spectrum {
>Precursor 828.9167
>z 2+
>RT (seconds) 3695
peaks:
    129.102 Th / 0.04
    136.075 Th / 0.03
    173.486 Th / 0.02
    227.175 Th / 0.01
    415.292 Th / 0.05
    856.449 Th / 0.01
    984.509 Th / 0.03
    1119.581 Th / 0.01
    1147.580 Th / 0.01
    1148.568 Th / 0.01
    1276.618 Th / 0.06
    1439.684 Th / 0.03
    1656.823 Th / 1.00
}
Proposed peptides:
1) [Acetyl]-ADVTARSLQYEYKA | 0.90
Modified residues: acetylation on the N-terminus | Formula: C73H113N19O25 | Mass error: +2.0 ppm | Measured neutral mass: 1655.819 Da | Order not fixed by the main ion series: A1-L8, K13-A14
Interpreted peaks: 856.449 -> b_8, 984.509 -> b_9, 1147.580 -> b_10, 1276.618 -> b_11, 1439.684 -> b_12, 1119.581 -> a_10, 1656.823 -> prec, 136.075 -> immonium Y

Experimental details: The sample is from Homo sapiens. Recorded for this sample: run type: fraction series; strain: SK-N-MC expressing HLA-A*02:01; material: cells; health: Ewing sarcoma; treatment: untreated; extract: HLA class I peptides (bb7.2 immunoprecipitation); fraction: 8. No digest: the peptides were measured without adding a protease. The spectra were recorded on Orbitrap Fusion.